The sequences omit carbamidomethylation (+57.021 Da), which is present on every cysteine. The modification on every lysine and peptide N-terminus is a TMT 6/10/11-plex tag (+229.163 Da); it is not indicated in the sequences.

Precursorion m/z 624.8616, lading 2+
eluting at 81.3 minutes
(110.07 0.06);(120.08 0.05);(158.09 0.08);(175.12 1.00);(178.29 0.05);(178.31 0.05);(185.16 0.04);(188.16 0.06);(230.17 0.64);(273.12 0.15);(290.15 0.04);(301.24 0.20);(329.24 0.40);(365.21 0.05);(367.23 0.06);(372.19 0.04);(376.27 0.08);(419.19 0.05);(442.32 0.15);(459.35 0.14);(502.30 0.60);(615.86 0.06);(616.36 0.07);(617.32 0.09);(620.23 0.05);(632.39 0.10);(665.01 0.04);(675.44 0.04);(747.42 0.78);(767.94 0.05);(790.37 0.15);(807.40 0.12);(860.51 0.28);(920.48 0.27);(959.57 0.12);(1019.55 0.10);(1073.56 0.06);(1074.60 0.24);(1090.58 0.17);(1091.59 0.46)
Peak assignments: y(1) (175.12), y(2) (290.15), y(7) (807.40), y(8) (920.48), b(1) (329.24), b(2) (442.32), b(6) (860.51), b(7) (959.57), b(8) (1074.60), y(1)-NH3 (158.09), y(2)-NH3 (273.12), y(3)-NH3 (372.19), y(7)-NH3 (790.37), a(1) (301.24), parent-H2O++ (615.86), cleaved tag (230.17), parent-H2O++ isotope (616.36)
Shortlist:
* VLIGTM(ox)VDR	95%
Precursor error: -1.9 ppm | Backbone bonds with an ion: 5 of 8 | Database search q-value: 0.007 | Precursor neutral mass: 1247.709 Da | Residues the ladder does not order: I3-M6

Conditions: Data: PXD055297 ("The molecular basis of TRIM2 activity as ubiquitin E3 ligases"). Species listed for the study: Homo sapiens and Mus musculus. Experimental condition: method: TMT isobaric labelling, high pH reversed-phase fractionation, nanoLC-MS/MS DDA; fraction: fraction 3. Proteolysis was carried out with trypsin. Fragmentation: HCD.